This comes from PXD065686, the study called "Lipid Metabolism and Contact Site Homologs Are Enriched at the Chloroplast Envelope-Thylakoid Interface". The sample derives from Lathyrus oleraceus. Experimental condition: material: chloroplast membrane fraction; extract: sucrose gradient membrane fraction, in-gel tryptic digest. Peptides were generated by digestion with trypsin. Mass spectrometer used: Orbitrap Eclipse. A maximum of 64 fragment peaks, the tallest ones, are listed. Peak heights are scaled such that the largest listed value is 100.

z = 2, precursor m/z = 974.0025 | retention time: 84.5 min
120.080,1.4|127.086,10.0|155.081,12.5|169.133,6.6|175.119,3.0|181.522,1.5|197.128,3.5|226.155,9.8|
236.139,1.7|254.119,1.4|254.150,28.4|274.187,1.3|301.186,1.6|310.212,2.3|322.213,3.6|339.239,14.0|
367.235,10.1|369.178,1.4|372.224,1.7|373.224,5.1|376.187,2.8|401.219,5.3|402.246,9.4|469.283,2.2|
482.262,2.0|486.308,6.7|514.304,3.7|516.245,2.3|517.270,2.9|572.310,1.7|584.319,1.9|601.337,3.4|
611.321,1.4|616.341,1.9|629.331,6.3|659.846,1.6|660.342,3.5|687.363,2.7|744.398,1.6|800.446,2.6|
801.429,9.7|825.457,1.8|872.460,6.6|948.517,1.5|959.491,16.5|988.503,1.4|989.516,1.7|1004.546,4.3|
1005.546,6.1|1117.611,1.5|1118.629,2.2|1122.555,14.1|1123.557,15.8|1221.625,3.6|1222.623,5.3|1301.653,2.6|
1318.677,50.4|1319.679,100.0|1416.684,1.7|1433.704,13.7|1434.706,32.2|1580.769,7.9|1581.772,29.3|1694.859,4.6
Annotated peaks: 120.080 [imm F] | 127.086 [a2] | 155.081 [b2] | 169.133 [internal-PV-CO] | 175.119 [y1] | 197.128 [internal-PV] | 226.155 [a3] | 236.139 [b3-H2O] | 254.150 [b3] | 274.187 [y2] | 310.212 [internal-PVI] | 339.239 [a4] | 367.235 [b4] | 376.187 [internal-IFD] | 402.246 [y3] | 486.308 [a5] | 514.304 [b5] | 517.270 [y4] | 572.310 [internal-PVIFD] | 601.337 [a6] | 611.321 [y11++] | 616.341 [y5] | 629.331 [b6] | 659.846 [y12++] | 744.398 [y6] | 801.429 [y7] | 825.457 [b8] | 872.460 [y8] | 959.491 [y9] | 1122.555 [y10] | 1123.557 [y10 M+1] | 1221.625 [y11] | 1222.623 [y11 M+1] | 1301.653 [y12-NH3] | 1318.677 [y12] | 1416.684 [y13-NH3] | 1433.704 [y13] | 1580.769 [y14]
Match: GPVIFDPVYSAGQVDQVR
Confidence: 0.99
Close rivals: nothing close
Modified residues: none; Formula: C88H135N23O27; Monoisotopic mass: 1945.9898 Da; Mass error: +0.3 ppm; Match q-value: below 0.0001; Source protein: Uroporphyrinogen decarboxylase (KIW84_053866, A0A9D4WWA2); Position in protein: 134-151; Precursor neutral mass: 1945.990 Da; Order not fixed by the main ion series: G1-P2